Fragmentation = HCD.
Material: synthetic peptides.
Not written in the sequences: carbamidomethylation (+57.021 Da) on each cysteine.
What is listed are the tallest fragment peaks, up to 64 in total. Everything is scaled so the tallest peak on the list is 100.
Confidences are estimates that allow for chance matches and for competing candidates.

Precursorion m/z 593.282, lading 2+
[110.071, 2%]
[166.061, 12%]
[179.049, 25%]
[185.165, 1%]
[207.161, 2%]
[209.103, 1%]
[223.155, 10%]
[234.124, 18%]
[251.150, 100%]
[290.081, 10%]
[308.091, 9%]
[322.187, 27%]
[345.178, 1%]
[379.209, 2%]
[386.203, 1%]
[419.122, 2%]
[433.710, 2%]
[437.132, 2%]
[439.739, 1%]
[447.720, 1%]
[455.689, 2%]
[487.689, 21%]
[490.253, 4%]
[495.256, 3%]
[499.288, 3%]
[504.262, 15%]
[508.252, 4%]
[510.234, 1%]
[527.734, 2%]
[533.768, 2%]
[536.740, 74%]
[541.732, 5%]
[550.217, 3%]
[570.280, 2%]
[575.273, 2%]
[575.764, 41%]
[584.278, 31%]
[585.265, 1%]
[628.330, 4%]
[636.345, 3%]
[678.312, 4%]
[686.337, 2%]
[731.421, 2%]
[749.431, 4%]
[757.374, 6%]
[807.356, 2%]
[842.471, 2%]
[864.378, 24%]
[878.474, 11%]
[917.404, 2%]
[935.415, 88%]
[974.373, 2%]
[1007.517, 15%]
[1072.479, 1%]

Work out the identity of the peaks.
179.049 = y1 +C, 308.091 = y2 +E, 437.132 = y3 +E, 550.217 = y4 +L, 678.312 = y5 +K, 807.356 = y6 +E, 864.378 = y7 +G, 935.415 = y8 +A, 1072.479 = y9 +H, 536.740 = y9(2+), 251.150 = b2 +LH, 322.187 = b3 +A, 379.209 = b4 +G, 508.252 = b5 +E, 636.345 = b6 +K, 749.431 = b7 +L, 878.474 = b8 +E, 439.739 = b8(2+), 1007.517 = b9 +E, 504.262 = b9(2+), 290.081 = y2-18, 419.122 = y3-18, 917.404 = y8-18, 527.734 = y9-18(2+), 731.421 = b7-18, 495.256 = b9-18(2+), 223.155 = a2, 584.278 = p-18(2+), 209.103 = int(HA), 386.203 = int(AGEK), 110.071 = immonium H

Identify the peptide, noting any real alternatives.
#1 LHAGEKLEEC - 99%